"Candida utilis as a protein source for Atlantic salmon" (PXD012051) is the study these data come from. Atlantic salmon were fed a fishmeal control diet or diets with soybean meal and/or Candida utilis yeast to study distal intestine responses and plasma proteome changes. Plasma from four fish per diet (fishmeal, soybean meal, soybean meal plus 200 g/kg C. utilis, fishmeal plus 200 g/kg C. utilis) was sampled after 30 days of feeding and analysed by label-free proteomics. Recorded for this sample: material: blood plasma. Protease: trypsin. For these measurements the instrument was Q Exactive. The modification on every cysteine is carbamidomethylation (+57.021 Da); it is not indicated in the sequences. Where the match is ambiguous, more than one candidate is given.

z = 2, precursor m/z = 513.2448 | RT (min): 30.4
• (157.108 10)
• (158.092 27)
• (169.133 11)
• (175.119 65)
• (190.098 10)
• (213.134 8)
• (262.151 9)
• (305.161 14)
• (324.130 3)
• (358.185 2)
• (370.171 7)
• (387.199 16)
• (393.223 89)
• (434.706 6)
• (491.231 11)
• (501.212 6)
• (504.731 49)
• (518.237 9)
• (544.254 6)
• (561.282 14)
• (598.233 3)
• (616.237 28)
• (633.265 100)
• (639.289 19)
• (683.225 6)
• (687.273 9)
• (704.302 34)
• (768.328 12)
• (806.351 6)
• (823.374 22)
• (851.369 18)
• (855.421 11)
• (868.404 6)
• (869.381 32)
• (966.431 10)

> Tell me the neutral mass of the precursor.
1024.475 Da; that is (m/z − 1.00728) times 2.

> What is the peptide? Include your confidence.
RTEMDAFR, very high

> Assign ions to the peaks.
633.265 b5 | 393.223 y3 | 175.119 y1 | 504.731 parent-NH3(2+) | 704.302 b6 | 869.381 y7 | 616.237 b5-NH3 | 158.092 y1-NH3 | 823.374 a7 | 639.289 y5 | 851.369 b7 | 387.199 b3 | 305.161 y2-NH3 | 768.328 y6 | 157.108 y1-H2O | 687.273 b6-NH3 | 518.237 b4 | 370.171 b3-NH3 | 501.212 b4-NH3

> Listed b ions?
b3, b4, b5, b6 and b7.

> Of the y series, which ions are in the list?
y1, y3, y5, y6 and y7.